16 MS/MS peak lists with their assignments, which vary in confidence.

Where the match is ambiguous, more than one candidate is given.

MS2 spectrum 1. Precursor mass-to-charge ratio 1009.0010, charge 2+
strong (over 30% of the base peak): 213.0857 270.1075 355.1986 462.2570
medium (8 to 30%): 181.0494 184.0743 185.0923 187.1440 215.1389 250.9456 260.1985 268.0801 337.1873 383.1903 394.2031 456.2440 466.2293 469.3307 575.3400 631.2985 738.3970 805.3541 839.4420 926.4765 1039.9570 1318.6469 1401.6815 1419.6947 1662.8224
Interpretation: LTPDGLTSSFASTYLSDLK isolated at M+1
Certainty: good
Close rivals: none found
Backbone bonds with an ion: 9 of 18
Stretches of unproven order: L1-T2, P3-L6, S8-A11, S16-D17, L18-K19
Peak identities: 260.1985: y2, 462.2570: y4, 575.3400: y5, 738.3970: y6, 839.4420: y7, 926.4765: y8, 1318.6469: y12, 1419.6947: y13, 215.1389: b2, 1401.6815: y13-H2O, 466.2293: b5-H2O, 187.1440: a2, 270.1075: int(PDG), 383.1903: int(PDGL)

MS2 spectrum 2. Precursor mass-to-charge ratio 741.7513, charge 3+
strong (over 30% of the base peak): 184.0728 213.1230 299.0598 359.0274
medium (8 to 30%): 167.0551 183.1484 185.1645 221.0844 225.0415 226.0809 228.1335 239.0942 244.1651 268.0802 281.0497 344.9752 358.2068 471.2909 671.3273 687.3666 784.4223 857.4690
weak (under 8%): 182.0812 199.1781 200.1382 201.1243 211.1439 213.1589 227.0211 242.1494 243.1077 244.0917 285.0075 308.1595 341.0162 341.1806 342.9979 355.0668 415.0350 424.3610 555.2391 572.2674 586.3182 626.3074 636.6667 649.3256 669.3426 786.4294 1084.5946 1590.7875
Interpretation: IVSGAENIIIQNIAVTDINPK isolated at M+1
Certainty: firm
Close rivals: none found
Backbone bonds with an ion: 11 of 20
Stretches of unproven order: I1-V2, S3-N7, I9-Q11, N12-I13, P20-K21
Peak identities: 244.1651: y2, 358.2068: y3, 471.2909: y4, 586.3182: y5, 687.3666: y6, 786.4294: y7, 857.4690: y8, 1084.5946: y10, 213.1589: b2, 671.3273: b7, 784.4223: b8, 341.1806: y3-NH3, 185.1645: a2

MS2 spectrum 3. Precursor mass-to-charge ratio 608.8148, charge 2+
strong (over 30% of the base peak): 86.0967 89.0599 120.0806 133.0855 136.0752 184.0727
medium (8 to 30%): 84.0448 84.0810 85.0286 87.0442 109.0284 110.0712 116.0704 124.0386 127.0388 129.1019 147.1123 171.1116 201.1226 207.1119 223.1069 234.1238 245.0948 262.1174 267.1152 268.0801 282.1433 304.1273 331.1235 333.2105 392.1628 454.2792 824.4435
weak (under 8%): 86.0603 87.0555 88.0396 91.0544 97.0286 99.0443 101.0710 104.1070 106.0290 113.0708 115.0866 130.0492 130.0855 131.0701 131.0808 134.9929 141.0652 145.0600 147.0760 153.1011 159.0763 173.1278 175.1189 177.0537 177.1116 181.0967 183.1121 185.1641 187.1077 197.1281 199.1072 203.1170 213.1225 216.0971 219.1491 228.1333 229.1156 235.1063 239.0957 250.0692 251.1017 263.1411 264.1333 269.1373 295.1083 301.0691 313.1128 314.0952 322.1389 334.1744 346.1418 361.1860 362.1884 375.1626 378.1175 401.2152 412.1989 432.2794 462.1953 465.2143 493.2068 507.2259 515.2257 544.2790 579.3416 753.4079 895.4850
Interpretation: ASYAASSFVSVK
Certainty: good
Close rivals: none found
Error: +1.2 ppm
Backbone bonds with an ion: 8 of 11
Stretches of unproven order: A1-S2, S10-V11
Peak identities: 147.1123: y1, 333.2105: y3, 432.2794: y4, 579.3416: y5, 753.4079: y7, 824.4435: y8, 895.4850: y9, 159.0763: b2, 322.1389: b3, 129.1019: y1-H2O, 130.0855: y1-NH3, 141.0652: b2-H2O, 304.1273: b3-H2O, 375.1626: b4-H2O, 131.0808: a2, 334.1744: int(SFV), 84.0810: imm K-NH3, 120.0806: imm F, 136.0752: imm Y

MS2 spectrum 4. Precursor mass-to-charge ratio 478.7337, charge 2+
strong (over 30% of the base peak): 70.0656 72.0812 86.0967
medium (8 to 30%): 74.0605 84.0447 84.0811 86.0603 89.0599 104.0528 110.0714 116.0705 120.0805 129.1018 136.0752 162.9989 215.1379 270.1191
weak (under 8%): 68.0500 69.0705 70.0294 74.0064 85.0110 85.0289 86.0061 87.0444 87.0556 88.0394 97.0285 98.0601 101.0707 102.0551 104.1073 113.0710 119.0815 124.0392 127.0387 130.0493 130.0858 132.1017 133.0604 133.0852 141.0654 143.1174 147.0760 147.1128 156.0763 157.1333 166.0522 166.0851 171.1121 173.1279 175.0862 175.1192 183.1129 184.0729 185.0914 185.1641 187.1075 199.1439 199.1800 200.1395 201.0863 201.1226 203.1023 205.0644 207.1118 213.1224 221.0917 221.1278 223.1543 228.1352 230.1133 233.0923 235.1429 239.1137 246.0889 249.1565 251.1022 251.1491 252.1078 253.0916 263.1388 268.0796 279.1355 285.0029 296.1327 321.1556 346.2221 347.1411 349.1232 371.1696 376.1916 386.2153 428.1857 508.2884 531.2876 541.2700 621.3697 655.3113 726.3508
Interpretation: LGMNLGTHN
Certainty: good
Close rivals: none found
Error: -1.8 ppm
Backbone bonds with an ion: 7 of 8
Stretches of unproven order: L1-G2
Peak identities: 133.0604: y1, 270.1191: y2, 371.1696: y3, 428.1857: y4, 541.2700: y5, 655.3113: y6, 171.1121: b2, 252.1078: y2-H2O, 253.0916: y2-NH3, 143.1174: a2, 296.1327: int(GTH), 74.0605: imm T, 86.0967: imm L/I, 87.0556: imm N, 104.0528: imm M, 110.0714: imm H

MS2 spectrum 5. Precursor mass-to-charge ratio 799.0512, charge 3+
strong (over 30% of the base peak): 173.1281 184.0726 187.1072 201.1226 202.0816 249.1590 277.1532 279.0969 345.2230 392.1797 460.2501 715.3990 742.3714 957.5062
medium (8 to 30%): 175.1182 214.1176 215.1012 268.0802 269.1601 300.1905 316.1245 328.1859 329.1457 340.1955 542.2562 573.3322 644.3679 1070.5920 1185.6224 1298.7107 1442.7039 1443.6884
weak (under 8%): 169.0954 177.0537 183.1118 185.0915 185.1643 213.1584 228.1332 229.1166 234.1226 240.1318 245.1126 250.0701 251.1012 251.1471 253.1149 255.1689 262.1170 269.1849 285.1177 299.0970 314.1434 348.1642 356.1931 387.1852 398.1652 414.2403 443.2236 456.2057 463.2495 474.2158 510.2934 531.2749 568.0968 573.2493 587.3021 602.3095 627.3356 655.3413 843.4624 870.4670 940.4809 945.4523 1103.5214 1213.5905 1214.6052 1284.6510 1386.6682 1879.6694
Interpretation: IYDVNSNFGTADDLKSLSDALH
Certainty: firm
Close rivals: none found
Error: -0.9 ppm
Backbone bonds with an ion: 11 of 21
Stretches of unproven order: I1-Y2, V4-F8, G9-T10, D12-L14, S18-D19, L21-H22
Peak identities: 269.1601: y2, 340.1955: y3, 542.2562: y5, 655.3413: y6, 742.3714: y7, 870.4670: y8, 1213.5905: y11, 1284.6510: y12, 1442.7039: y14, 277.1532: b2, 392.1797: b3, 251.1471: y2-H2O, 249.1590: a2, 316.1245: int(NSN), 329.1457: int(DVN), 387.1852: int(LSDA)

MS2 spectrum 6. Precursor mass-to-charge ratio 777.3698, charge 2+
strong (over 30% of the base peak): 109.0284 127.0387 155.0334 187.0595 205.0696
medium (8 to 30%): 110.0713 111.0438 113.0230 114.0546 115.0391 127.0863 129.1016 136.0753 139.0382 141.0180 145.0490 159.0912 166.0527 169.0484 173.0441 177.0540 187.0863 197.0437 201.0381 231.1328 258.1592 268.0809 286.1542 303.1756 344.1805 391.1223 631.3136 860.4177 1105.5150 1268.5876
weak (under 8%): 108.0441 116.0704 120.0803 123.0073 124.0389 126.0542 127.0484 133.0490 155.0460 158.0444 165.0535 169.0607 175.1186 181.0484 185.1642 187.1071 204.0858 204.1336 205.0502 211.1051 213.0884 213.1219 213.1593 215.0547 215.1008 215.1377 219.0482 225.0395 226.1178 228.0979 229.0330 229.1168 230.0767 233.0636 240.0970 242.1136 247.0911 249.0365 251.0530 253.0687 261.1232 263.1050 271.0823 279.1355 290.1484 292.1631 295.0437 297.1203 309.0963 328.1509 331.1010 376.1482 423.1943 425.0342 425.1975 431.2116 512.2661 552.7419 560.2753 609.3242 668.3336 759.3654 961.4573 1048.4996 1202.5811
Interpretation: VWYGSTTQAGAEQR
Certainty: firm
Close rivals: none found
Error: -1.3 ppm
Backbone bonds with an ion: 10 of 13
Stretches of unproven order: V1-W2, G10-E12
Peak identities: 175.1186: y1, 303.1756: y2, 560.2753: y5, 631.3136: y6, 759.3654: y7, 860.4177: y8, 961.4573: y9, 1048.4996: y10, 1105.5150: y11, 1268.5876: y12, 286.1542: b2, 431.2116: b3-H2O, 258.1592: a2, 136.0753: imm Y, 159.0912: imm W

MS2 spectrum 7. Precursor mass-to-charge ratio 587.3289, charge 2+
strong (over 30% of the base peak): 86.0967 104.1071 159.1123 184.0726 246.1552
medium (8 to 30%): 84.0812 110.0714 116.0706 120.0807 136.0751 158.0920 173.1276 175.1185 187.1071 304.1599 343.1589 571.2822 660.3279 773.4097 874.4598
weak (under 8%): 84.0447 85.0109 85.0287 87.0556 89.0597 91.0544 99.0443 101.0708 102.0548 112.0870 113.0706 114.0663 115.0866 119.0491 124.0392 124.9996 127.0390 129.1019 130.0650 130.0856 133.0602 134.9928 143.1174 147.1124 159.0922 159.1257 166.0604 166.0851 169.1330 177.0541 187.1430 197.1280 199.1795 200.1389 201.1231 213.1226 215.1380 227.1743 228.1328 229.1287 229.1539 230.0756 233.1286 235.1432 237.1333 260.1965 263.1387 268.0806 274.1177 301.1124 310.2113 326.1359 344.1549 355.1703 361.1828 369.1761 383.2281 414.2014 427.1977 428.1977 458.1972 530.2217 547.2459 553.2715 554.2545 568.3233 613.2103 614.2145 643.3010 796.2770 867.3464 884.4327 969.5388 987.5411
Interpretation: SVLTLLNEER
Certainty: firm
Close rivals: none found
Error: +2.7 ppm
Backbone bonds with an ion: 7 of 9
Stretches of unproven order: S1-V2, N7-E8
Peak identities: 175.1185: y1, 304.1599: y2, 547.2459: y4, 660.3279: y5, 773.4097: y6, 874.4598: y7, 987.5411: y8, 187.1071: b2, 158.0920: y1-NH3, 530.2217: y4-NH3, 643.3010: y5-NH3, 969.5388: y8-H2O, 383.2281: b4-H2O, 159.1123: a2, 84.0447: imm E-H2O, 86.0967: imm L/I, 87.0556: imm N, 102.0548: imm E, 112.0870: imm R-NH3

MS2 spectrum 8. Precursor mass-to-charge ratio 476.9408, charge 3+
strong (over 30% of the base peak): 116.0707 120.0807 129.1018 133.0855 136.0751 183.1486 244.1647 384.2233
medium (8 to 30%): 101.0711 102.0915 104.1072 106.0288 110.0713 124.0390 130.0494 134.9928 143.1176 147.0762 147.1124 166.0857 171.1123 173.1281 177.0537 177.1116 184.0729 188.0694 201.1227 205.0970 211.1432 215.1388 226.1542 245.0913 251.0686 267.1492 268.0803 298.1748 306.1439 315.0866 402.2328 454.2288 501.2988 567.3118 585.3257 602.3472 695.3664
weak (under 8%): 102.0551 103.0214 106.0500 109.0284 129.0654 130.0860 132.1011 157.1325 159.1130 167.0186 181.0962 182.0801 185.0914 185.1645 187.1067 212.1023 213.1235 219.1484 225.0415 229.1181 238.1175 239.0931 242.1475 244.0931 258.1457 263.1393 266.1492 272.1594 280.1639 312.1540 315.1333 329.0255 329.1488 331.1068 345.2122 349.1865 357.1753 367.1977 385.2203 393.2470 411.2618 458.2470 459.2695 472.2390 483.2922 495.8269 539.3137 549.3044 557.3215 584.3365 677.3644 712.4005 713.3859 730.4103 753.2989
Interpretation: IPISSSLQTVGTPK isolated at M+1
Certainty: firm
Close rivals: none found
Backbone bonds with an ion: 10 of 13
Stretches of unproven order: I1-P2, I3-S4
Peak identities: 147.1124: y1, 244.1647: y2, 345.2122: y3, 402.2328: y4, 501.2988: y5, 602.3472: y6, 730.4103: y7, 211.1432: b2, 411.2618: b4, 585.3257: b6, 129.1018: y1-H2O, 130.0860: y1-NH3, 226.1542: y2-H2O, 384.2233: y4-H2O, 483.2922: y5-H2O, 242.1475: y5-H2O++, 584.3365: y6-H2O, 712.4005: y7-H2O, 713.3859: y7-NH3, 393.2470: b4-H2O, 567.3118: b6-H2O, 183.1486: a2, 258.1457: int(TVG), 280.1639: int(PIS-H2O), 298.1748: int(PIS), 472.2390: int(PISSS), 101.0711: imm Q

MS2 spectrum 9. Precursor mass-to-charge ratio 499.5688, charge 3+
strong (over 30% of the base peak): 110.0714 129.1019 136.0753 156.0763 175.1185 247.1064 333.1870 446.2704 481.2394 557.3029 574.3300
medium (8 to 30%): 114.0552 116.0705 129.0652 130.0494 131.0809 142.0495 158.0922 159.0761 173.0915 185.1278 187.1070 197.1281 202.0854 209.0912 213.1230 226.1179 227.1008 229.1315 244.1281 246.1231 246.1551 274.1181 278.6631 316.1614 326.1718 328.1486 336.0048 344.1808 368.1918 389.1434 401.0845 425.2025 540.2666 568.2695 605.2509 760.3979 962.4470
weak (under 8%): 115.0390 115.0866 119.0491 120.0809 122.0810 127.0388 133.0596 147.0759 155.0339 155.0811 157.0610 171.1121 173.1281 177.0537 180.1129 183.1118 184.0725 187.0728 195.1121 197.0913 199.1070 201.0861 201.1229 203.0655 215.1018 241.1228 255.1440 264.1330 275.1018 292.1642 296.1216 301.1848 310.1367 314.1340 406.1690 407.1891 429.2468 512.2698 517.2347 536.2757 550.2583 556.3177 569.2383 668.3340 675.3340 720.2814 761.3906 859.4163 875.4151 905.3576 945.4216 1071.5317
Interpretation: QYDKSDGEQLSAR
Certainty: firm
Close rivals: none found
Error: -3.8 ppm
Backbone bonds with an ion: 8 of 12
Stretches of unproven order: Q1-K4, G7-E8
Peak identities: 175.1185: y1, 246.1551: y2, 333.1870: y3, 446.2704: y4, 574.3300: y5, 760.3979: y7, 875.4151: y8, 962.4470: y9, 158.0922: y1-NH3, 229.1315: y2-NH3, 316.1614: y3-NH3, 429.2468: y4-NH3, 556.3177: y5-H2O, 557.3029: y5-NH3, 278.6631: y5-H2O++, 945.4216: y9-NH3, 274.1181: b2-H2O, 275.1018: b2-NH3, 389.1434: b3-H2O, 517.2347: b4-H2O, 605.2509: b5-NH3, 720.2814: b6-NH3, 905.3576: b8-H2O, 264.1330: a2, 407.1891: int(YDK), 136.0753: imm Y

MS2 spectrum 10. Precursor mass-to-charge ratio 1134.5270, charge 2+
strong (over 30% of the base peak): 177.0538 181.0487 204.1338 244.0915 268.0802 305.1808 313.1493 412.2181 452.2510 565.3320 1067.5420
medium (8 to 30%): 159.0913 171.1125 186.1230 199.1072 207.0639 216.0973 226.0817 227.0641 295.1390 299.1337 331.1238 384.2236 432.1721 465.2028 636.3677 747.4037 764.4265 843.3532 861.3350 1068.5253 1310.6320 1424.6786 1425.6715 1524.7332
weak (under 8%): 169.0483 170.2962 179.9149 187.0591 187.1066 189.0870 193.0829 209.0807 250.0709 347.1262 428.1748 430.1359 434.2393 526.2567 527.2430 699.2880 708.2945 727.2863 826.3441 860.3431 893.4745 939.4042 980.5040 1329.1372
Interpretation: TSQDPTNVN[Deamidated]GWSSEQALFTGK
Certainty: good
Close rivals: none found
Error: +2.3 ppm
Backbone bonds with an ion: 14 of 20
Stretches of unproven order: T1-S2, Q3-D4, P5-N7, G10-W11, G20-K21
Peak identities: 204.1338: y2, 305.1808: y3, 452.2510: y4, 565.3320: y5, 636.3677: y6, 764.4265: y7, 893.4745: y8, 980.5040: y9, 1067.5420: y10, 1310.6320: y12, 1425.6715: y13, 1524.7332: y14, 189.0870: b2, 432.1721: b4, 186.1230: y2-H2O, 187.1066: y2-NH3, 434.2393: y4-H2O, 747.4037: y7-NH3, 299.1337: b3-H2O, 727.2863: b7-NH3, 826.3441: b8-NH3, 171.1125: int(PT-CO), 199.1072: int(PT), 216.0973: int(SQ), 244.0915: int(QD), 295.1390: int(PTN-H2O), 313.1493: int(PTN), 331.1238: int(SQD), 412.2181: int(PTNV), 428.1748: int(SQDP), 527.2430: int(PTNVN[Deamidated]), 159.0913: imm W

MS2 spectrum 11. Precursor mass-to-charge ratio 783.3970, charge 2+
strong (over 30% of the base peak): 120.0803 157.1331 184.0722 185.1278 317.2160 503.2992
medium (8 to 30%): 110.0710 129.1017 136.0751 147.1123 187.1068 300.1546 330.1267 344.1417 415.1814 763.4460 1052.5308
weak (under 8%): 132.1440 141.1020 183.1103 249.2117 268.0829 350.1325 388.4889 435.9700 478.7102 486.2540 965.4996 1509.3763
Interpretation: ALDDVSSDFLWGLK
Certainty: firm
Close rivals: none found
Error: +1.4 ppm
Backbone bonds with an ion: 9 of 13
Stretches of unproven order: A1-L2, S7-D8, F9-L10, G12-L13
Peak identities: 147.1123: y1, 317.2160: y3, 503.2992: y4, 763.4460: y6, 965.4996: y8, 1052.5308: y9, 185.1278: b2, 300.1546: b3, 415.1814: b4, 129.1017: y1-H2O, 157.1331: a2, 187.1068: int(VS), 330.1267: int(DDV), 344.1417: int(LDD), 350.1325: int(SDF), 120.0803: imm F

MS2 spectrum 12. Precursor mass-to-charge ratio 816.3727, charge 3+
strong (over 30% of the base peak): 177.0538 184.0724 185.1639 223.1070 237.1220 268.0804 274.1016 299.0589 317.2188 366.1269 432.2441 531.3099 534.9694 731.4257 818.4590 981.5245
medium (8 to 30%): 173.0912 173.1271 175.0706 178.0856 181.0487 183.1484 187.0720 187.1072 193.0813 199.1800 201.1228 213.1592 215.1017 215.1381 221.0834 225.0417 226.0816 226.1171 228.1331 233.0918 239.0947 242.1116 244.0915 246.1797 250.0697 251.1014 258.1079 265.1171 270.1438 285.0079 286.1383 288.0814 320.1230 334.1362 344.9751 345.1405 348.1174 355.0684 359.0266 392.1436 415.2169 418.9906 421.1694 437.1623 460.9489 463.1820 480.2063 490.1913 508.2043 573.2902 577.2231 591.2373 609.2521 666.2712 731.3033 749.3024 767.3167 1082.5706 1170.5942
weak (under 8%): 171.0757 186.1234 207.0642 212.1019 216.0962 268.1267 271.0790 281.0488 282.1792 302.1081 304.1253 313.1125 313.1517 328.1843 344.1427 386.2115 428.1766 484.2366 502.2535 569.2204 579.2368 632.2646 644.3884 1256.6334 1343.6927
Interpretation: YSDAATGTYSSSSSTYSSIVDAVK
Certainty: firm
Close rivals: none found
Error: -2.5 ppm
Backbone bonds with an ion: 17 of 23
Stretches of unproven order: Y1-S2, Y9-S12, V23-K24
Peak identities: 246.1797: y2, 317.2188: y3, 432.2441: y4, 531.3099: y5, 644.3884: y6, 731.4257: y7, 818.4590: y8, 981.5245: y9, 1082.5706: y10, 1256.6334: y12, 251.1014: b2, 366.1269: b3, 437.1623: b4, 508.2043: b5, 609.2521: b6, 666.2712: b7, 767.3167: b8, 415.2169: y4-NH3, 233.0918: b2-H2O, 348.1174: b3-H2O, 490.1913: b5-H2O, 591.2373: b6-H2O, 749.3024: b8-H2O, 223.1070: a2, 480.2063: a5, 258.1079: int(DAA), 274.1016: int(SDA), 286.1383: int(VDA), 328.1843: int(IVD), 345.1405: int(SDAA)

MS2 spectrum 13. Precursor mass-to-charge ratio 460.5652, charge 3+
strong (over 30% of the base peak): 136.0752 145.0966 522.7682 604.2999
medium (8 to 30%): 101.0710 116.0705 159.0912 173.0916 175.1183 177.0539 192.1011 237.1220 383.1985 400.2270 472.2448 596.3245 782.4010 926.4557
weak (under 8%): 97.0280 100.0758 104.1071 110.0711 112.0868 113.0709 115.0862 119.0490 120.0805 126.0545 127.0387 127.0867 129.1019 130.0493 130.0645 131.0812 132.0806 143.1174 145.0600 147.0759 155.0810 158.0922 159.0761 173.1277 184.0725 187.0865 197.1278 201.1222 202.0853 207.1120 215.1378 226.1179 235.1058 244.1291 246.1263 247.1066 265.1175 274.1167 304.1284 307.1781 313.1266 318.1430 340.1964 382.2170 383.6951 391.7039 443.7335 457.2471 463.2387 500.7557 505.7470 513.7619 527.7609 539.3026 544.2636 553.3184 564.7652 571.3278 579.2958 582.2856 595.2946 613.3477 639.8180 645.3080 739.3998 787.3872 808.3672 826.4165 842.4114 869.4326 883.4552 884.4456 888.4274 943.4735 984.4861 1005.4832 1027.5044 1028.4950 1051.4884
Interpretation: TAYTGSWGRPQR
Certainty: firm
Close rivals: none found
Error: -0.3 ppm
Backbone bonds with an ion: 8 of 11
Stretches of unproven order: S6-W7, G8-R9, P10-Q11
Peak identities: 175.1183: y1, 400.2270: y3, 613.3477: y5, 307.1781: y5++, 443.7335: y7++, 943.4735: y8, 472.2448: y8++, 522.7682: y9++, 604.2999: y10++, 639.8180: y11++, 173.0916: b2, 158.0922: y1-NH3, 382.2170: y3-H2O, 383.1985: y3-NH3, 539.3026: y4-NH3, 596.3245: y5-NH3, 782.4010: y6-NH3, 391.7039: y6-NH3++, 869.4326: y7-NH3, 926.4557: y8-NH3, 463.2387: y8-H2O++, 1027.5044: y9-NH3, 513.7619: y9-H2O++, 595.2946: y10-H2O++, 155.0810: b2-H2O, 318.1430: b3-H2O, 145.0966: a2, 131.0812: int(TG-CO), 145.0600: int(GS), 159.0761: int(TG), 207.1120: int(AY-CO), 226.1179: int(PQ), 235.1058: int(AY), 237.1220: int(YT-CO), 247.1066: int(YT-H2O), 265.1175: int(YT), 274.1167: int(SW), 101.0710: imm Q, 112.0868: imm R-NH3, 136.0752: imm Y, 159.0912: imm W

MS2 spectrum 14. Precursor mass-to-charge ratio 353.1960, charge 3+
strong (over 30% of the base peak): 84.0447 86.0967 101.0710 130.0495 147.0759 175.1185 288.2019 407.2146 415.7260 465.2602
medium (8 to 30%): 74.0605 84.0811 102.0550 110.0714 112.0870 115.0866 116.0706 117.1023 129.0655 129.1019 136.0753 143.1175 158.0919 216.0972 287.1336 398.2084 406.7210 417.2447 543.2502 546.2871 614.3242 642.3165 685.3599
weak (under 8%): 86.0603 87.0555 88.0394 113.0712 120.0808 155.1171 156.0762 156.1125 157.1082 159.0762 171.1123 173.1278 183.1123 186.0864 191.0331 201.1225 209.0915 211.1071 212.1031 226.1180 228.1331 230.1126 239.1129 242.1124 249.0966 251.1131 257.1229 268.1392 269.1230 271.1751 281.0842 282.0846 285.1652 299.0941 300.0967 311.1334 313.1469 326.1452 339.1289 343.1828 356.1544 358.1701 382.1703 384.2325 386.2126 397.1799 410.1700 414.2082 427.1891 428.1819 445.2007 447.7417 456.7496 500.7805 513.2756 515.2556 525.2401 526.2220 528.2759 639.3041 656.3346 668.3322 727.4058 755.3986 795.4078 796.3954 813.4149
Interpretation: GAVQREELR
Certainty: firm
Close rivals: none found
Error: -1.4 ppm
Backbone bonds with an ion: 7 of 8
Stretches of unproven order: Q4-R5
Peak identities: 175.1185: y1, 288.2019: y2, 417.2447: y3, 546.2871: y4, 415.7260: y6++, 465.2602: y7++, 500.7805: y8++, 129.0655: b2, 228.1331: b3, 157.1082: y1-H2O, 158.0919: y1-NH3, 271.1751: y2-NH3, 528.2759: y4-H2O, 685.3599: y5-NH3, 343.1828: y5-NH3++, 813.4149: y6-NH3, 406.7210: y6-H2O++, 407.2146: y6-NH3++, 456.7496: y7-NH3++, 101.0710: a2, 143.1175: int(AV-CO), 171.1123: int(AV), 285.1652: int(QR), 384.2325: int(VQR), 414.2082: int(QRE), 513.2756: int(VQRE), 543.2502: int(QREE), 84.0447: imm E-H2O, 86.0967: imm L/I, 102.0550: imm E, 112.0870: imm R-NH3

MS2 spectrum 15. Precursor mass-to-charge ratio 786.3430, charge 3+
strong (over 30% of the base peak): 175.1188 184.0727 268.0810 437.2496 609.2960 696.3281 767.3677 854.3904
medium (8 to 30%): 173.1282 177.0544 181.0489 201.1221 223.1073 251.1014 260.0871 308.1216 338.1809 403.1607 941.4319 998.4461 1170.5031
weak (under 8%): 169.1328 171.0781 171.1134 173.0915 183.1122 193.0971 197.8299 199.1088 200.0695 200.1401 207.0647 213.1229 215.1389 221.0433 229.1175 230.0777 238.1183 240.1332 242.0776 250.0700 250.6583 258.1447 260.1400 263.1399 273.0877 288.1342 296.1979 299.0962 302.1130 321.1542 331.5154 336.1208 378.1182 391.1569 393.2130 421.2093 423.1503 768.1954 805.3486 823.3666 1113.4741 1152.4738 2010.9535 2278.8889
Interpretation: LSGYTWDISYGDGSSASGDVYR isolated at M+1
Certainty: firm
Close rivals: none found
Backbone bonds with an ion: 15 of 21
Taxon: Aspergillus niger
Stretches of unproven order: L1-S2, T5-D7, I8-Y10, G18-D19
Peak identities: 175.1188: y1, 338.1809: y2, 437.2496: y3, 609.2960: y5, 696.3281: y6, 767.3677: y7, 854.3904: y8, 941.4319: y9, 998.4461: y10, 1113.4741: y11, 1170.5031: y12, 201.1221: b2, 258.1447: b3, 421.2093: b4, 823.3666: b7, 321.1542: y2-NH3, 1152.4738: y12-H2O, 183.1122: b2-H2O, 240.1332: b3-H2O, 805.3486: b7-H2O, 173.1282: a2, 393.2130: a4, 223.1073: int(SY-CO), 229.1175: int(DI), 230.0777: int(GDG), 242.0776: int(DGS-H2O), 251.1014: int(SY), 260.0871: int(DGS), 260.1400: int(TW-CO), 263.1399: int(VY), 288.1342: int(TW), 302.1130: int(WD), 308.1216: int(SGY), 336.1208: int(YGD), 403.1607: int(TWD), 423.1503: int(SYGD)

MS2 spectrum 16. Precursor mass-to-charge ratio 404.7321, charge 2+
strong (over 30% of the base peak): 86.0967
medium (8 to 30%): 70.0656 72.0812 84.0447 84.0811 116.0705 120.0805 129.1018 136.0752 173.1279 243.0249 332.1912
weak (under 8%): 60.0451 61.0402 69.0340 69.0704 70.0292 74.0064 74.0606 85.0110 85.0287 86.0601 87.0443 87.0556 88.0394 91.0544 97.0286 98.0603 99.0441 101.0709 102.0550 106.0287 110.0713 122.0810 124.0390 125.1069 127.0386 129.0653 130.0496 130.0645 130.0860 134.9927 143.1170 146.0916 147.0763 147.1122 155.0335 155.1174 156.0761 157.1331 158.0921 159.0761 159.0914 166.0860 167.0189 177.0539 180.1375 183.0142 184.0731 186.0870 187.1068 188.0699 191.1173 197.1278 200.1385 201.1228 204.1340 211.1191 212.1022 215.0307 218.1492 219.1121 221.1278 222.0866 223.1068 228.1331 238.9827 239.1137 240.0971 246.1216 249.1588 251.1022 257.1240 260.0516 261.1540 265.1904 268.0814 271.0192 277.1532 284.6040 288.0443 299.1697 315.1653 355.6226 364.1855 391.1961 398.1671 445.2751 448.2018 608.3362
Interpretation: LSYINAK
Certainty: fair
Close rivals: none found
Peak identities: 147.1122: y1, 218.1492: y2, 332.1912: y3, 445.2751: y4, 608.3362: y5, 201.1228: b2, 364.1855: b3, 129.1018: y1-H2O, 130.0860: y1-NH3, 200.1385: y2-H2O, 315.1653: y3-NH3, 173.1279: a2, 299.1697: int(INA), 391.1961: int(YIN), 60.0451: imm S, 84.0811: imm K-NH3, 86.0967: imm L/I, 87.0556: imm N, 136.0752: imm Y

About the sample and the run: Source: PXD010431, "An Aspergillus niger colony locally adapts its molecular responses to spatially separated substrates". Sample species: Aspergillus niger. Sample conditions: extract: tryptic peptides. Enzymatic digestion was performed using trypsin. Acquired on Q Exactive.